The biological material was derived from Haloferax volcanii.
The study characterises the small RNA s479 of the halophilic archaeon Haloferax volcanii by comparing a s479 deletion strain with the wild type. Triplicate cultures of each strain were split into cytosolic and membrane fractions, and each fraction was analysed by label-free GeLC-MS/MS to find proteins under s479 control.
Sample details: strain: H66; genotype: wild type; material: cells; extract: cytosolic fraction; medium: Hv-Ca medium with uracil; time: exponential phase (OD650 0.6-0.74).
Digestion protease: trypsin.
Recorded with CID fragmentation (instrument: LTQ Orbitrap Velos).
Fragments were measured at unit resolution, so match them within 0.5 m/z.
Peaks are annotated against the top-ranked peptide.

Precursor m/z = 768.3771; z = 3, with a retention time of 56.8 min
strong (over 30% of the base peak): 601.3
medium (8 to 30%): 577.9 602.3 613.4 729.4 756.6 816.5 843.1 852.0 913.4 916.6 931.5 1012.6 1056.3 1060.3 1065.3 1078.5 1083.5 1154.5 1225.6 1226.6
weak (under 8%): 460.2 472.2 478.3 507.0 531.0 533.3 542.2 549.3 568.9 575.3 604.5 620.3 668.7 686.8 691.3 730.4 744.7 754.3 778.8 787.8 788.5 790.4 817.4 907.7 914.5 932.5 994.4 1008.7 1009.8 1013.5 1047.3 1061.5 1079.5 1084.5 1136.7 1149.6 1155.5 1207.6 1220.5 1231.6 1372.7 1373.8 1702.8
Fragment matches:
m/z 601.3: y5
m/z 729.4: y6
m/z 816.5: y7
m/z 931.5: y8
m/z 1078.5: y9
m/z 1149.6: y10
m/z 575.3: y10++
m/z 1220.5: y11
m/z 916.6: y17++
m/z 1060.3: y20++
m/z 472.2: b5
m/z 913.4: b9
m/z 1012.6: b10
m/z 1083.5: b11
m/z 1154.5: b12
m/z 577.9: b12++
m/z 1225.6: b13
m/z 613.4: b13++
m/z 1372.7: b14
m/z 787.8: b16++
m/z 1702.8: b17
m/z 852.0: b17++
m/z 1008.7: b20++
m/z 1065.3: b21++
m/z 994.4: b10-H2O
m/z 533.3: b11-H2O++
m/z 568.9: b12-H2O++
m/z 1207.6: b13-H2O
m/z 778.8: b16-H2O++
m/z 843.1: b17-H2O++
m/z 1056.3: b21-H2O++
m/z 602.3: y5 isotope
m/z 730.4: y6 isotope
m/z 817.4: y7 isotope
m/z 932.5: y8 isotope
m/z 1013.5: b10 isotope
m/z 1079.5: y9 isotope
m/z 1084.5: b11 isotope
m/z 1155.5: b12 isotope
m/z 1226.6: b13 isotope
m/z 1373.8: b14 isotope
Putative peptide: IATDAPQSEVAAAFDSQPESIR (confidence 99%)
Modified residues: none; Molecular formula: C98H155N27O37; Error: +0.8 ppm; Intensity explained: 82%; Bonds covered: 13 of 21; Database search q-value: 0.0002; Protein match: Protein-export membrane protein SecF (secF, D4GTK4); Observed mass: 2302.109 Da; Order not fixed by the main ion series: I1-A2, T3-A5, P6-E9, P18-S20